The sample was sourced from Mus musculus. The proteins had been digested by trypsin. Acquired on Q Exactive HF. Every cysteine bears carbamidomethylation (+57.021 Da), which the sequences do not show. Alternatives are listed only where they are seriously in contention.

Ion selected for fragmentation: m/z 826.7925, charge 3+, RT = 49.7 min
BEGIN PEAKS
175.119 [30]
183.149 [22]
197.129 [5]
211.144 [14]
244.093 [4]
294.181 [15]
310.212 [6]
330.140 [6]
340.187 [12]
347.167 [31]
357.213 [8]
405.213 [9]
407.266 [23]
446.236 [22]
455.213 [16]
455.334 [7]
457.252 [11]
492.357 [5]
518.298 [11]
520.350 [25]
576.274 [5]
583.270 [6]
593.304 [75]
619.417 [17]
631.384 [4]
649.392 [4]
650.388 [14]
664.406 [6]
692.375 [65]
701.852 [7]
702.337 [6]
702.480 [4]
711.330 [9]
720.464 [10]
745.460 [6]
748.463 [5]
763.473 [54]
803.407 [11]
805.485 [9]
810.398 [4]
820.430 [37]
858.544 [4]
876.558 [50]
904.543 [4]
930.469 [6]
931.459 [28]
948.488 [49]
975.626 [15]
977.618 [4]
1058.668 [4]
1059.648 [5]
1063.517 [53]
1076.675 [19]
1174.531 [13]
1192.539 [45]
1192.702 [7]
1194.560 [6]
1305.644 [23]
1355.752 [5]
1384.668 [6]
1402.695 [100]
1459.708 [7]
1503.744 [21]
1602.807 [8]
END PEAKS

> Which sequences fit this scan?
VKEPPVLIVTPLEDQQVFVGDR
Estimated probability: 99%

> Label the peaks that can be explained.
mz,ion
175.12,y1 +R
347.17,y3 +GD
446.24,y4 +V
593.30,y5 +F
692.38,y6 +V
820.43,y7 +Q
948.49,y8 +Q
1063.52,y9 +D
1305.64,y11 +LE
1402.70,y12 +P
701.85,y12++
1503.74,y13 +T
1602.81,y14 +V
357.21,b3 +VKE
650.39,b6 +PPV
763.47,b7 +L
876.56,b8 +I
975.63,b9 +V
1076.68,b10 +T
330.14,y3-NH3
576.27,y5-NH3
803.41,y7-NH3
931.46,y8-NH3
211.14,b2-NH3
340.19,b3-NH3
745.46,b7-H2O
858.54,b8-H2O
1058.67,b10-H2O
1059.65,b10-NH3
197.13,int. PV
244.09,int. DQ
294.18,int. PPV
310.21,int. PVL
407.27,int. PPVL
455.21,int. PLED
520.35,int. PPVLI
583.27,int. PLEDQ
619.42,int. PPVLIV
711.33,int. PLEDQQ

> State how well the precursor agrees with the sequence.
The m/z calculates to 826.7916, so the error is +1.1 ppm.

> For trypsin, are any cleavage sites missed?
n = 1; after K2.

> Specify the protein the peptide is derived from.
Myosin-binding protein C, fast-type (Mybpc2, Q5XKE0), residues 336 to 357.

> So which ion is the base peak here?
m/z 1402.695, ion y12, the last 12 residues (PLEDQQVFVGDR), charge 1+.